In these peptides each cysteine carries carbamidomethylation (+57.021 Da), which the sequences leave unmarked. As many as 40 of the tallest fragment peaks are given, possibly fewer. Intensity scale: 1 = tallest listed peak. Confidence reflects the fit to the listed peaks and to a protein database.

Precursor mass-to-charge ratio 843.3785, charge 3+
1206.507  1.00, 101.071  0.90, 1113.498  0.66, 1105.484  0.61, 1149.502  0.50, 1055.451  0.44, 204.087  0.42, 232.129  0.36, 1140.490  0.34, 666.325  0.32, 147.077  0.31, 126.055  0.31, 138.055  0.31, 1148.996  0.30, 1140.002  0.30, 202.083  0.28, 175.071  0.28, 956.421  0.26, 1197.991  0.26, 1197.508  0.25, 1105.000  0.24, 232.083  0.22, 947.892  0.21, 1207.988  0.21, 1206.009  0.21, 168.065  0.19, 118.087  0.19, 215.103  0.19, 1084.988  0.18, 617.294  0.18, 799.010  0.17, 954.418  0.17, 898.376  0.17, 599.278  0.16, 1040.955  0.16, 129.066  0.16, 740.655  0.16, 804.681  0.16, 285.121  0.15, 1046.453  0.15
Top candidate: SSQGGSLPSEEKGHPQEESEESNV
Reliability: highly likely, 90%
Elemental formula: C101H158N30O46 | Calculated monoisotopic mass: 2527.0946 Da | Share of listed intensity explained: 60% | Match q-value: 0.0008 | Species: Homo sapiens | Measured neutral mass: 2527.114 Da
Fragment annotation:
101.071 → Imm-Q
118.087 → y1
147.077 → a2
175.071 → b2
202.083 → internal-SN
215.103 → y2-NH3
232.129 → y2
285.121 → b3-H2O
599.278 → b7-H2O
617.294 → b7
947.892 → y17-NH3²⁺
956.421 → y17²⁺
1040.955 → b20²⁺
1084.988 → y20²⁺
1105.000 → y21-NH3²⁺
1105.484 → b21²⁺
1113.498 → y21²⁺
1140.002 → b22-H2O²⁺
1140.490 → b22-NH3²⁺
1148.996 → b22²⁺
1149.502 → b22²⁺ isotope
1197.508 → b23-NH3²⁺
1206.009 → b23²⁺

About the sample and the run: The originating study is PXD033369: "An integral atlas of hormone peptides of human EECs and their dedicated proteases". Derived from Homo sapiens. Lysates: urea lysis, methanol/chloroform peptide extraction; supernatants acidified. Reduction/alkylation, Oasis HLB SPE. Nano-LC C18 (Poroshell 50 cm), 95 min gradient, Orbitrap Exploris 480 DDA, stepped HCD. Recorded for this sample: genotype: wild type. Proteolytic digestion was not part of the sample preparation. The experiment used Orbitrap Exploris 480 as its mass spectrometer.